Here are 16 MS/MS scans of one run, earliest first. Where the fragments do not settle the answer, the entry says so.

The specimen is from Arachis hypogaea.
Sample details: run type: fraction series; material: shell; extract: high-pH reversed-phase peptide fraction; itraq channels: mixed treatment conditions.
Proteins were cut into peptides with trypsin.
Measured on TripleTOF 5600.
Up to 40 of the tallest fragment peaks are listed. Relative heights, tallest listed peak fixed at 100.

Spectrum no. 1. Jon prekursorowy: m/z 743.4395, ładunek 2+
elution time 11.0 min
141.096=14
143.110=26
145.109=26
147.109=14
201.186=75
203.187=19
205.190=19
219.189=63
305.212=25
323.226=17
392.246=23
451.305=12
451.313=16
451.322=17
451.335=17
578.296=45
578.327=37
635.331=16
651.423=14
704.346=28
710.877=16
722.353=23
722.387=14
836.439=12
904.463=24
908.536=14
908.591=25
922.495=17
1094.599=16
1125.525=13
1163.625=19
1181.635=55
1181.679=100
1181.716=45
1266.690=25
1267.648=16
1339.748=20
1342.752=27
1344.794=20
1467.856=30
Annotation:
y1 +K[iTRAQ8plex]	451.322
y3 +SL	651.423
b1 +[iTRAQ8plex]-S	392.246
b4 +ADG	635.331
b5 +S	722.353
b7 +LS	922.495
b5-H2O	704.346
b7-H2O	904.463
whole tag	305.212
Match: [iTRAQ8plex]-SADGSLSLK[iTRAQ8plex]
Confidence: 99%
Intensity explained: 18%

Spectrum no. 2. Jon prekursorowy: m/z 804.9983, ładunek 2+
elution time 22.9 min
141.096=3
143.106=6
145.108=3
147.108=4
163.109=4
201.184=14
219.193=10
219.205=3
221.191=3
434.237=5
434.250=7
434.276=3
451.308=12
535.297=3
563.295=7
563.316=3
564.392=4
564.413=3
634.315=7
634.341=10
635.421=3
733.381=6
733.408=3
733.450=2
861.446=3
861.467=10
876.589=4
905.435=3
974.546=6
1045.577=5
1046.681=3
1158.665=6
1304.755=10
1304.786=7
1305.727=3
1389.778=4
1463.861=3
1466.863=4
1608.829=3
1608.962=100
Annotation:
y2 +LK[iTRAQ8plex]	564.413
y5 +QLA	876.589
y7 +AV	1046.681
b1 +[iTRAQ8plex]-E	434.250
b2 +E	563.295
b3 +A	634.341
b4 +V	733.408
b5 +Q	861.467
b6 +L	974.546
b7 +A	1045.577
b8 +L	1158.665
a2	535.297
Match: [iTRAQ8plex]-EEAVQLALK[iTRAQ8plex]
Confidence: 99%
Intensity explained: 22%

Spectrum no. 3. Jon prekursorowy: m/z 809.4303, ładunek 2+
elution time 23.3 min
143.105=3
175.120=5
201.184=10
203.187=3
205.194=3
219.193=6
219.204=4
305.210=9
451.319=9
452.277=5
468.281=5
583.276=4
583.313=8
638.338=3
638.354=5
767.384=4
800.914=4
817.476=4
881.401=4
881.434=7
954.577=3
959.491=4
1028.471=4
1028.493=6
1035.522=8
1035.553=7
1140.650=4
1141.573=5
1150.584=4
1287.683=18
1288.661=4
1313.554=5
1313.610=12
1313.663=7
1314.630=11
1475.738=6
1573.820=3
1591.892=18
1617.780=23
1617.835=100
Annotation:
y1 +R	175.120
y8	1035.522
y9 +D	1150.584
b1 +[iTRAQ8plex]-Y	468.281
b2 +D	583.313
b5 +TQF	959.491
b7-H2O(2+)	583.276
prec-NH3(2+)	800.914
Match: [iTRAQ8plex]-YDTQFHSLFR
Confidence: 90%
Intensity explained: 12%

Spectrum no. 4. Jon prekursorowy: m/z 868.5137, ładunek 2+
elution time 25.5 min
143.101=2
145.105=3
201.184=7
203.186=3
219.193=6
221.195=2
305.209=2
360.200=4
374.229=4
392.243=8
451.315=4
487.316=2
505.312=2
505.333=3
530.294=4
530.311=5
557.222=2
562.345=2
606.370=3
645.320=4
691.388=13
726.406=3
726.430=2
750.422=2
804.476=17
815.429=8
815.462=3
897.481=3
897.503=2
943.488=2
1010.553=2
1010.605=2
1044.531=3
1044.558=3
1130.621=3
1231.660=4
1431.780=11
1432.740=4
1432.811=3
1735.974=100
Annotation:
y1 +K[iTRAQ8plex]	451.315
y4 +GSM	726.406
y8	1130.621
y9 +T	1231.660
b1 +[iTRAQ8plex]-S	392.243
b2 +I	505.333
b3 +T	606.370
b5 +GS	750.422
b6 +F	897.503
b2-H2O	487.316
prec	1735.974
whole tag	305.209
Match: [iTRAQ8plex]-SITGSFIGSMK[iTRAQ8plex]
Confidence: 90%
Intensity explained: 52%

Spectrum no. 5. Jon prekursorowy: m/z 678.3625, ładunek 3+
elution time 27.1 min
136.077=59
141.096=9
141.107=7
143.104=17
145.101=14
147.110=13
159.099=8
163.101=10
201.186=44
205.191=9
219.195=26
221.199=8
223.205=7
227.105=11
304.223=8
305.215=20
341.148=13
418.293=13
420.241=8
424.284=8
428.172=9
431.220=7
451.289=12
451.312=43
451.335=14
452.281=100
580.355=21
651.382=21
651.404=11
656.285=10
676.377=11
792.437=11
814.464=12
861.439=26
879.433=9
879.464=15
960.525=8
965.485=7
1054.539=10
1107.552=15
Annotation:
y1 +K[iTRAQ8plex]	451.312
b1 +[iTRAQ8plex]-L	418.293
b3 +EE	676.377
b7	1054.539
b6-H2O	965.485
imm Y	136.077
whole tag	305.215
Match: [iTRAQ8plex]-LEEYGSAIQDATK[iTRAQ8plex]
Confidence: 90%
Intensity explained: 24%; Taxon: Arachis hypogaea

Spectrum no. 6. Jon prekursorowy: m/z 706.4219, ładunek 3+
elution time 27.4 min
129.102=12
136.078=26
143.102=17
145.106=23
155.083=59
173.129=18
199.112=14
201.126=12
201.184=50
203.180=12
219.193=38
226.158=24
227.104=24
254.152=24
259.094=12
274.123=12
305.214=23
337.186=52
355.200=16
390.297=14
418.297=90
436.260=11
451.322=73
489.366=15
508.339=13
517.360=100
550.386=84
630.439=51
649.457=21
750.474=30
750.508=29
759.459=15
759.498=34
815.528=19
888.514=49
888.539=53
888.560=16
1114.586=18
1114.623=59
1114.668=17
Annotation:
y1 +K[iTRAQ8plex]	451.322
y2 +V	550.386
y3 +V	649.457
y4 +T	750.508
b1 +[iTRAQ8plex]-L	418.297
b2 +V	517.360
b3 +L	630.439
b4 +E	759.498
b5 +E	888.539
b7 +PE	1114.623
y8-H2O	1114.668
a1	390.297
a2	489.366
int. PG	155.083
int. EP	227.104
int. PGV	254.152
int. EE	259.094
int. PGVT	355.200
whole tag	305.214
Match: [iTRAQ8plex]-LVLEEPEPGVTVVK[iTRAQ8plex]
Confidence: 99%
Intensity explained: 62%

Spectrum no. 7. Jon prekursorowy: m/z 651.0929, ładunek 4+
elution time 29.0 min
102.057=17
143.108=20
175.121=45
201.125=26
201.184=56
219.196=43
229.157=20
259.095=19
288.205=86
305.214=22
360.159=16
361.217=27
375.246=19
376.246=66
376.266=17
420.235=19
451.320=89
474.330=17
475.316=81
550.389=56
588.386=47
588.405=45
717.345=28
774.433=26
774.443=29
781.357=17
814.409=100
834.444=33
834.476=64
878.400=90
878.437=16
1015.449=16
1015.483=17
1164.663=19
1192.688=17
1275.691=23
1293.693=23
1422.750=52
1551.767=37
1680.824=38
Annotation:
y1 +K[iTRAQ8plex]	451.320
y2 +V	550.389
b4	774.443
b9	1293.693
b10 +E	1422.750
b11 +E	1551.767
b12 +E	1680.824
b9-H2O	1275.691
whole tag	305.214
Match: [iTRAQ8plex]-TRPDIFGTTEEEVSNAVK[iTRAQ8plex]
Confidence: 90%
Intensity explained: 25%

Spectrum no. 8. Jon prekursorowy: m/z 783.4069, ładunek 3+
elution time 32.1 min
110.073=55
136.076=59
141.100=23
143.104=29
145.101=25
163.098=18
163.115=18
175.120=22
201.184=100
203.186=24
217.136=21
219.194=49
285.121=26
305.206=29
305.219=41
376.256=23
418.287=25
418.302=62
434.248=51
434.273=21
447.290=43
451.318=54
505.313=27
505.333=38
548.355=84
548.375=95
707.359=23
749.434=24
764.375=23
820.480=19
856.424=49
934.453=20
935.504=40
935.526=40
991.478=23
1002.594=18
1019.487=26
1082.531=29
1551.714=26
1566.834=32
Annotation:
y1 +K[iTRAQ8plex]	451.318
y2 +P	548.375
y4 +SN	749.434
b1 +[iTRAQ8plex]-L	418.302
b2 +S	505.333
b5 +PFA	820.480
b6 +D	935.504
Match: [iTRAQ8plex]-LSPFADFADSEDSNPK[iTRAQ8plex]
Confidence: 90%
Intensity explained: 23%; Taxon: Arachis hypogaea

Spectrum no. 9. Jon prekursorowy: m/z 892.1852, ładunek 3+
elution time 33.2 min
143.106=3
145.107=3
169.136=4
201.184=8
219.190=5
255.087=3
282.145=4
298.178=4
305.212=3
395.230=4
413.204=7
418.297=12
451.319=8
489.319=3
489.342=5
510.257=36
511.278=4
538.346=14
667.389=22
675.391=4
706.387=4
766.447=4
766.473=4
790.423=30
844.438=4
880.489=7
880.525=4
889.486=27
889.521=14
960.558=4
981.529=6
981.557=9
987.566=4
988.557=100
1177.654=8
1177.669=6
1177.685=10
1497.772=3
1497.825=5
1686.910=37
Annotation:
y1 +K[iTRAQ8plex]	451.319
y2 +S	538.346
y3 +E	667.389
y4 +V	766.473
y5 +N	880.489
y6 +T	981.557
y8 +PV	1177.669
y13	1686.910
b1 +[iTRAQ8plex]-L	418.297
b2 +A	489.342
b4 +GE	675.391
b5 +D	790.423
b6 +V	889.486
b7 +V	988.557
b12	1497.825
a7	960.558
int. PPS	282.145
int. PSL	298.178
int. PPSL	395.230
int. PSLD	413.204
int. PPSLD	510.257
whole tag	305.212
Match: [iTRAQ8plex]-LAGEDVVPPSLDPVTNVESK[iTRAQ8plex]
Confidence: 99%
Intensity explained: 79%

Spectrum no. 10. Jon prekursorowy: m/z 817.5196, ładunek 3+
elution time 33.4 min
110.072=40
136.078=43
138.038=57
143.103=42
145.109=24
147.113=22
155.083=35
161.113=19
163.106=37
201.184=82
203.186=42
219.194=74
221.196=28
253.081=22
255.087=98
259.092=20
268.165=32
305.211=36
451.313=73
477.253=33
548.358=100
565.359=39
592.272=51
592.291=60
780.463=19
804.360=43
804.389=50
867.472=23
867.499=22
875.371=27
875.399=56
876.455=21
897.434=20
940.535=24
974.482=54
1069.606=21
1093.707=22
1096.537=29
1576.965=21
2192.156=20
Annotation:
y1 +K[iTRAQ8plex]	451.313
b8	1576.965
b8-NH3(2+)	780.463
whole tag	305.211
Match: [iTRAQ8plex]-K[iTRAQ8plex]LEDLQQLVLNPK[iTRAQ8plex]
Confidence: 60%
Also possible: [iTRAQ8plex]-AK[iTRAQ8plex]LSSPK[iTRAQ8plex]FVEK[iTRAQ8plex] (10%); other (30%)

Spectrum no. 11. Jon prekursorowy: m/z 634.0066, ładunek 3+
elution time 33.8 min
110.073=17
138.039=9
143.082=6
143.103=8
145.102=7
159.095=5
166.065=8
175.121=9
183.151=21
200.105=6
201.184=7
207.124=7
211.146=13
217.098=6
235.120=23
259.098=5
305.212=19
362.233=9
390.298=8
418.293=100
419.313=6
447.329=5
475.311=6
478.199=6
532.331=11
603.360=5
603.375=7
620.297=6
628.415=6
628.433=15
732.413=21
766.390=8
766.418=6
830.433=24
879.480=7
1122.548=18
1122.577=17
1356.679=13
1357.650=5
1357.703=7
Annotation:
y1 +R	175.121
y4 +WC[Carbamidomethyl]V	620.297
y6 +PL	830.433
b1 +[iTRAQ8plex]-G	362.233
b2 +I	475.311
b3 +G	532.331
b4 +A	603.375
b5 +E	732.413
a2	447.329
whole tag	305.212
Match: [iTRAQ8plex]-GIGAEPIQPLWC[Carbamidomethyl]VR
Confidence: 99%
Intensity explained: 24%

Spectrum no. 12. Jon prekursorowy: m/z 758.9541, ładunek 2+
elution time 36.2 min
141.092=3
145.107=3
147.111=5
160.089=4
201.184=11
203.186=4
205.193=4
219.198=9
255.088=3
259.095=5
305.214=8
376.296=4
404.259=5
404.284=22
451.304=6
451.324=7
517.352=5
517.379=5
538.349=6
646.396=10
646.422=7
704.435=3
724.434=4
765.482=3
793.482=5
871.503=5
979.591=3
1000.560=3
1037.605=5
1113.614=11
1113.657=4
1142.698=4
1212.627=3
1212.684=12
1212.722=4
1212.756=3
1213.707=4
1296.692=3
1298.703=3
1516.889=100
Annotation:
y1 +K[iTRAQ8plex]	451.324
y2 +S	538.349
y3 +W	724.434
y4 +F	871.503
y5 +E	1000.560
y6 +L	1113.614
b1 +[iTRAQ8plex]-V	404.284
b3 +LE	646.396
b4 +F	793.482
a1	376.296
a4	765.482
whole tag	305.214
Match: [iTRAQ8plex]-VLEFWSK[iTRAQ8plex]
Confidence: 99%
Intensity explained: 28%

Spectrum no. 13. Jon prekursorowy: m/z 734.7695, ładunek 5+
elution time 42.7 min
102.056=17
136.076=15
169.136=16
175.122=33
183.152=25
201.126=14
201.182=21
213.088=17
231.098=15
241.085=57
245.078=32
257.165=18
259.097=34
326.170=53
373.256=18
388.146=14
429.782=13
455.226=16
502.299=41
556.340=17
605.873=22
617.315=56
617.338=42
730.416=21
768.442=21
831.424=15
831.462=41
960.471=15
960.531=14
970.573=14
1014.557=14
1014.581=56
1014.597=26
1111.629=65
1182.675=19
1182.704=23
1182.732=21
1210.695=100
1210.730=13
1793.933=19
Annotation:
y1 +R	175.122
y3 +VV	373.256
y4 +E	502.299
y5 +D	617.315
y6 +I	730.416
y7 +T	831.462
b6	1014.581
b7 +P	1111.629
b8 +V	1210.695
b11(2+) +PLD	768.442
b13 +EE	1793.933
y2-NH3	257.165
int. IS	201.126
int. ET-H2O	213.088
int. ET	231.098
int. DE	245.078
int. EPV	326.170
imm E	102.056
Match: [iTRAQ8plex]-VREPVEPVPLDEEEISAEEEEETIDEVVR
Confidence: 90%
Intensity explained: 58%; Taxon: Arachis hypogaea

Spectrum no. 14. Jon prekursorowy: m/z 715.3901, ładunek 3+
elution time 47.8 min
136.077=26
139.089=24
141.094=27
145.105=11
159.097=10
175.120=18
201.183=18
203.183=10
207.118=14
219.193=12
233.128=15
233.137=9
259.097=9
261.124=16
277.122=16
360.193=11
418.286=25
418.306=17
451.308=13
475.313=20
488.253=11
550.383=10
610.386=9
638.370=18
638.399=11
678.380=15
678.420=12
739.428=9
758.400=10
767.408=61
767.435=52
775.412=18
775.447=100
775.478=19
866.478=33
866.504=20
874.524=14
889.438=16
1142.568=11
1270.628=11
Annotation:
y1 +R	175.120
y5	678.380
y6 +P	775.447
y7 +V	874.524
b2 +[iTRAQ8plex]-LG	475.313
b3 +Y	638.370
b4 +E	767.435
b5 +V	866.504
a3	610.386
a4	739.428
int. VPY	360.193
int. QVPY	488.253
imm Y	136.077
Match: [iTRAQ8plex]-LGYEVFEQVPYVQLR
Confidence: 99%
Intensity explained: 42%

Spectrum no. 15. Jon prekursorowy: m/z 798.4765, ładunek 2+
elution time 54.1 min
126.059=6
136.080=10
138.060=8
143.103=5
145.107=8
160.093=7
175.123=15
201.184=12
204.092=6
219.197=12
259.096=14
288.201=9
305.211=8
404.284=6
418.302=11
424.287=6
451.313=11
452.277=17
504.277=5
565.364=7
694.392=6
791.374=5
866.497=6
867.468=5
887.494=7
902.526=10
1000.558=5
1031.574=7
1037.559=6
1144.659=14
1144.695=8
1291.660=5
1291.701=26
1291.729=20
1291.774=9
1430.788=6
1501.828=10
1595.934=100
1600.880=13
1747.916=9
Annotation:
y2 +LR	288.201
y4 +SE	504.277
y8	902.526
y9 +E	1031.574
y10 +I	1144.659
b1 +[iTRAQ8plex]-F	452.277
b2 +I	565.364
b5 +ETA	866.497
a1	424.287
prec	1595.934
whole tag	305.211
Match: [iTRAQ8plex]-FIETALLSELR
Confidence: 99%
Intensity explained: 41%

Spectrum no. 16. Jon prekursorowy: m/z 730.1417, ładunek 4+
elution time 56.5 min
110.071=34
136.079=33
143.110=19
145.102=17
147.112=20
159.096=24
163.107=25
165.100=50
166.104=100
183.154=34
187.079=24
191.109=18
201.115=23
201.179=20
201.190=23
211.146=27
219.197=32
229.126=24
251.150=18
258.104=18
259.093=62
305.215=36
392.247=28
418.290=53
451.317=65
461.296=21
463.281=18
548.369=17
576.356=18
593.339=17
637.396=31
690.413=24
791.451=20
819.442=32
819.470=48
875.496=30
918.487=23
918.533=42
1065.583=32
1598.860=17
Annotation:
y1 +K[iTRAQ8plex]	451.317
y2 +W	637.396
b1 +[iTRAQ8plex]-S	392.247
b2 +A	463.281
b3 +L	576.356
b4 +N	690.413
b5 +E	819.442
b6 +V	918.533
b7 +F	1065.583
y14-NH3(2+)	918.487
a3	548.369
a5	791.451
whole tag	305.215
Match: [iTRAQ8plex]-SALNEVFLQIGFGEVEGGEWK[iTRAQ8plex]
Confidence: 90%
Intensity explained: 32%